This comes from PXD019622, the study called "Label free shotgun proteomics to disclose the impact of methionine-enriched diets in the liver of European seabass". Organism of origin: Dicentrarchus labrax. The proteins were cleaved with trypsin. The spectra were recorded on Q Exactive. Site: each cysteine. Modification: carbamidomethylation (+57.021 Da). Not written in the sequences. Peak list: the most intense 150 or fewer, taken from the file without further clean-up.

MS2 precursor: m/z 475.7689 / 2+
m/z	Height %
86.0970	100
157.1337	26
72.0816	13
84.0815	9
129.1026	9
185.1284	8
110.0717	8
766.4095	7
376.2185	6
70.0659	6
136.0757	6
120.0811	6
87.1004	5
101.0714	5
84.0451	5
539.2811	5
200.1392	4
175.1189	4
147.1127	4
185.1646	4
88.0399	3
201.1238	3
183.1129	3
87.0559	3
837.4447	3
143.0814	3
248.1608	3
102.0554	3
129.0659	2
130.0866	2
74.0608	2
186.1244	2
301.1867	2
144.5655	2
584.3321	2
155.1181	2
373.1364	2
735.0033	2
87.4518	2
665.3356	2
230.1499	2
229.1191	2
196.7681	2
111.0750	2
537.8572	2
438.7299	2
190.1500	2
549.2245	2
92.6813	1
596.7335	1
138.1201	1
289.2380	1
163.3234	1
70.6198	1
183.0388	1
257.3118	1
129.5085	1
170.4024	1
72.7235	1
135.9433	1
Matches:
1) LAGGLYGATK | almost certain, 99%
Modified residues: none; Molecular formula: C43H71N11O13; Theoretical neutral mass: 949.5233 Da; Precursor mass error: -0.0 ppm; Matched intensity: 65%; Backbone bonds with an ion: 6 of 9; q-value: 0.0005; Protein match: Transmembrane protein 263 (tmem263, A0A8C4IDG4); Location: 39-48; Order taken from the database: G3-L5, G7-A8
Identified fragments:
- 147.1127: y1
- 248.1608: y2
- 376.2185: y4
- 539.2811: y5
- 766.4095: y8
- 837.4447: y9
- 185.1284: b2
- 129.1026: y1-H2O
- 130.0866: y1-NH3
- 230.1499: y2-H2O
- 301.1867: y3-H2O
- 157.1337: a2
- 101.0714: int. AG-CO
- 129.0659: int. AG
- 74.0608: immonium T
- 84.0815: immonium K-NH3
- 86.0970: immonium L/I
- 136.0757: immonium Y
- 87.1004: immonium L/I iso1